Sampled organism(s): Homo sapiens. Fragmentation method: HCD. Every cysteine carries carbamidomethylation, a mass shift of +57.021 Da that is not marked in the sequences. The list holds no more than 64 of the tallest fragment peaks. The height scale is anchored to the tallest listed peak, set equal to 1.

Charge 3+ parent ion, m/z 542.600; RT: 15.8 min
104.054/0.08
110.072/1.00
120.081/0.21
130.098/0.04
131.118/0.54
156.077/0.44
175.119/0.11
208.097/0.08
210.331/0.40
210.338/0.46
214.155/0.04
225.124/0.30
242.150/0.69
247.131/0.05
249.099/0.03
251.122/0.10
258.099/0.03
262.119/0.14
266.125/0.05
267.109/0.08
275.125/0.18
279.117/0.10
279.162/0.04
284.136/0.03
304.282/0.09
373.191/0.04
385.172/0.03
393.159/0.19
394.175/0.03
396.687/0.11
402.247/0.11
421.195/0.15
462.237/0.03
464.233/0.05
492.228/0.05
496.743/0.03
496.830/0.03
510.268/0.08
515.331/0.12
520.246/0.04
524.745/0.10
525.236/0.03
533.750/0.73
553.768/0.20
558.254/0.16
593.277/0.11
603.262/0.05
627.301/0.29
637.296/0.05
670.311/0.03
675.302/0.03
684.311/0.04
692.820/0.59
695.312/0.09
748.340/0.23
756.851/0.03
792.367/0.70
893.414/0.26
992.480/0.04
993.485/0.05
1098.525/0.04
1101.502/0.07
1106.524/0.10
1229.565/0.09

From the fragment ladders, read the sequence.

The precursor ion (m/z 542.600, charge 3+) has a neutral mass of 1624.778 Da.

y ladder from the C-terminus, baseline water + proton = 19.018:
y1 156.077: +137.059 = H
y2 284.136: +128.059 = Q
y3 421.195: +137.059 = H
y4 558.254: +137.059 = H
y5 695.312: +137.058 = H
y6 792.367: +97.055 = P
y7 893.414: +101.047 = T
y8 992.480: +99.066 = V
y9 1106.524: +114.044 = N
Remaining mass between the last y ion and MH+: 519.26 = an unread stretch

In the b series, reading runs from the N-terminus and begins at a proton (1.007):
b2 242.150: +241.143 = a mass that would fit L/I + Q
b3 373.191: +131.041 = M

Between the cleavages of b 373.191 and y 1106.524, by the precursor mass: 147.08 = F

Result: [gap 241.143]MFNVTPHHHQH, incomplete where a mass is shown.

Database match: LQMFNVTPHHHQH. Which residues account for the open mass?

241.143 = LQ (calculated 241.143)
Whole peptide: calculated 1624.768 Da, measured 1624.778.

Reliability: very strong
What each peak is: y1 156.077, y2 284.136, y3 421.195, y4 558.254, y5 695.312, y6 792.367, y6²⁺ 396.687, y7 893.414, y8 992.480, y8²⁺ 496.743, y9 1106.524, y9²⁺ 553.768, y10²⁺ 627.301, y11²⁺ 692.820, y12²⁺ 756.851, b2 242.150, b3 373.191, y2-H2O 266.125, y2-NH3 267.109, y11-NH3²⁺ 684.311, y12-NH3²⁺ 748.340, b2-NH3 225.124, a2 214.155, int(HH-CO) 247.131, int(MF-CO) 251.122, int(FN) 262.119, int(HH) 275.125, int(MF) 279.117, int(MFN) 393.159, int(FNVT) 462.237, int(MFNV) 492.228, int(PHHHQ) 637.296, Imm-M 104.054, Imm-H 110.072, Imm-F 120.081, y8 iso1 993.485